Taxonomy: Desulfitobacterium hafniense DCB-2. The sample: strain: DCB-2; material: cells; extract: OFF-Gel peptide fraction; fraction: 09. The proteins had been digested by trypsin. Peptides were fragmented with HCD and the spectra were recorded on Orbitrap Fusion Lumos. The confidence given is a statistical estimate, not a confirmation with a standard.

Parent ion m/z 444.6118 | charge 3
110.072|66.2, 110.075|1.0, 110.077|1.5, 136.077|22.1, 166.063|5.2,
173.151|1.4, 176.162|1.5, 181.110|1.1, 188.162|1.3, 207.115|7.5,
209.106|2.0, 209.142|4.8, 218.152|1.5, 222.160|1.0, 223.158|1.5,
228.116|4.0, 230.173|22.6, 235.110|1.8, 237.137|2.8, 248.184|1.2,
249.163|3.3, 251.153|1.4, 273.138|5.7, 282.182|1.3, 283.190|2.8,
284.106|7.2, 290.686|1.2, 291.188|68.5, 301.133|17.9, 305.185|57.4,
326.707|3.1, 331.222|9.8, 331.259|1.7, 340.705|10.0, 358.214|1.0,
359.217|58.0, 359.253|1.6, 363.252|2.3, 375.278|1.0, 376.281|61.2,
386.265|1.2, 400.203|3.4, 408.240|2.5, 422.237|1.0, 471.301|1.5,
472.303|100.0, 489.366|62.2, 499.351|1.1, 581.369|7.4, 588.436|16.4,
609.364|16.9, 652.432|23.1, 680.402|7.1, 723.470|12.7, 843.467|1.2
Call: (+229.16)-ELHAYIK(+229.16)
Certainty: 99%
Alternative assignments: none
Modifications: a TMT 6/10/11-plex tag on the N-terminus and a TMT 6/10/11-plex tag on K7
Elemental formula: C57[13C]8H104N12[15N]2O15
Error: +9.1 ppm
Explained intensity: 77%
Bonds covered: 6 of 6
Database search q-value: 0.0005
Protein match: Polyprenyl synthetase (Dhaf_3361, B8G2M9)
Location: 20-26
Organism: Desulfitobacterium hafniense
Residues the ladder does not order: none
Annotated peaks: 110.072 [imm H]; 136.077 [imm Y]; 181.110 [HA-CO internal]; 207.115 [AY-CO internal]; 209.106 [HA internal]; 223.158 [LH-CO internal]; 230.173 [tag ion]; 235.110 [AY internal]; 251.153 [LH internal]; 305.185 [b3²⁺]; 331.222 [a1]; 340.705 [b4²⁺]; 359.217 [b1]; 359.253 [y1-NH3]; 376.281 [y1]; 422.237 [b5²⁺]; 472.303 [b2]; 489.366 [y2]; 581.369 [a3]; 609.364 [b3]; 652.432 [y3]; 680.402 [b4]; 723.470 [y4]; 843.467 [b5]